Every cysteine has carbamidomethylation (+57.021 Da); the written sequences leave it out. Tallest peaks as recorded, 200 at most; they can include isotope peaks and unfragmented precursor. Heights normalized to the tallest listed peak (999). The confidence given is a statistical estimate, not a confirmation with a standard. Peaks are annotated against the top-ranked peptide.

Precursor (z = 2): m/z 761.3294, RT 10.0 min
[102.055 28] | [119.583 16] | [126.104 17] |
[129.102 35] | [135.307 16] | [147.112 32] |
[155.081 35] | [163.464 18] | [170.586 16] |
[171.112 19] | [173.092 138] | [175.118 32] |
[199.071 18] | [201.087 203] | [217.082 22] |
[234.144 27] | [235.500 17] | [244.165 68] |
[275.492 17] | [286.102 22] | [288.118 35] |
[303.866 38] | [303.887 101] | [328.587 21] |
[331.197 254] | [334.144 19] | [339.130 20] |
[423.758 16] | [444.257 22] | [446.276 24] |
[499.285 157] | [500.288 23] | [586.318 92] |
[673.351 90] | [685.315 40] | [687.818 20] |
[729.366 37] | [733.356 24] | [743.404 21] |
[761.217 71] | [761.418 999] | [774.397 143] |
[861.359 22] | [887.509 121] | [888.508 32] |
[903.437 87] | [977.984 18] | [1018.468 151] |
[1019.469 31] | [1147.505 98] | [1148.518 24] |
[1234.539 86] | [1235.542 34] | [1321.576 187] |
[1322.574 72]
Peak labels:
ion	m/z
immonium E	102.055
y1-H2O	129.102
y1	147.112
a2	173.092
int. ES-H2O	199.071
b2	201.087
int. ES	217.082
y2	234.144
b3	288.118
y3	331.197
y5	499.285
y5+i	500.288
y6	586.318
y7	673.351
y8	774.397
y9	903.437
y10	1018.468
y10+i	1019.469
y11	1147.505
y11+i	1148.518
y12	1234.539
y12+i	1235.542
y13	1321.576
y13+i	1322.574
Proposed peptides:
1) AESSEDETSSPAPSK (0.99)
Calculated mass: 1520.6478 Da
Explained intensity: 51%
Species: Homo sapiens
Neutral mass: 1520.644 Da

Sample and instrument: Organism(s): Homo sapiens. Recorded for this sample: material: right atrium biopsy; clinical group: mitral valve regurgitation; fraction: 2. Proteins were proteolysed with trypsin. Instrument = Q Exactive; fragmentation = HCD.